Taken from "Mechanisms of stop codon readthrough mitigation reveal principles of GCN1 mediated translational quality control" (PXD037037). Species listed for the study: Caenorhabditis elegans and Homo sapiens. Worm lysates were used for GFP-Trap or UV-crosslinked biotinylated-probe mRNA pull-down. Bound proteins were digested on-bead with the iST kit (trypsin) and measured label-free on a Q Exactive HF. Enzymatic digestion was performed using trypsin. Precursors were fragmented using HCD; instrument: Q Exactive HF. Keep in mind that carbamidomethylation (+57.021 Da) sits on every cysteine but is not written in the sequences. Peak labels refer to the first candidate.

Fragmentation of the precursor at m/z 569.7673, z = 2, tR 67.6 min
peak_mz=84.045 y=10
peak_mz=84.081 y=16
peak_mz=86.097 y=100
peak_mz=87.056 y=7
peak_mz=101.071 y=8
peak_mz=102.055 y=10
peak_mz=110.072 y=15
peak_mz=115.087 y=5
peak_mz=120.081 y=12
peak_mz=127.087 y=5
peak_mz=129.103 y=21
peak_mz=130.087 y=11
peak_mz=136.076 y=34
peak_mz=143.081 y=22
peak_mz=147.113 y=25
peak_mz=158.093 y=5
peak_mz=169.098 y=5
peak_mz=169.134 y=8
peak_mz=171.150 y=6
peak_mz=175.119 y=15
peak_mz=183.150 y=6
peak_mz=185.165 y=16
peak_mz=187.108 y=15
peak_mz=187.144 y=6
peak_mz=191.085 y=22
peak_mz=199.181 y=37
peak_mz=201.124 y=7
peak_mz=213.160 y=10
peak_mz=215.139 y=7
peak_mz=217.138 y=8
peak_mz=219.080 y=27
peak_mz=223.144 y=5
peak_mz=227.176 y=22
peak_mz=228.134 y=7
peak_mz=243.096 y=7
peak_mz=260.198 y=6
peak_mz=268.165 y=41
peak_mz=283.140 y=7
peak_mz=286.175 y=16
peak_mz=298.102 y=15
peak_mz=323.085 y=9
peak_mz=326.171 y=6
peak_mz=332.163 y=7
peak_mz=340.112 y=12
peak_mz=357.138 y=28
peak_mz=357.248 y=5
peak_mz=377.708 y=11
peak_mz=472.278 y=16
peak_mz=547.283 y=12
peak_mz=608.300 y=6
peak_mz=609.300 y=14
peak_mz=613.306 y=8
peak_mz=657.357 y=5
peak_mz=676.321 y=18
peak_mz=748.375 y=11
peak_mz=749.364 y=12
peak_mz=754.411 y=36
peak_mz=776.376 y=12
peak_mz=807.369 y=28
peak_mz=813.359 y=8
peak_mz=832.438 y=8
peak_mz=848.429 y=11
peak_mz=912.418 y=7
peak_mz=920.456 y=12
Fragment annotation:
mz,ion
175.119,y1
547.283,y5
676.321,y6
807.369,y7
920.456,y8
219.080,b2
332.163,b3
158.093,y1-NH3
191.085,a2
84.045,imm. E-H2O
86.097,imm. L/I
102.055,imm. E
Top hit: SMIMESEVGR (99%)
Molecular formula: C45H79N13O17S2 | Precursor error: +3.7 ppm | Explained intensity: 29% | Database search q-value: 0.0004 | Protein's organism: Caenorhabditis elegans | Observed mass: 1137.520 Da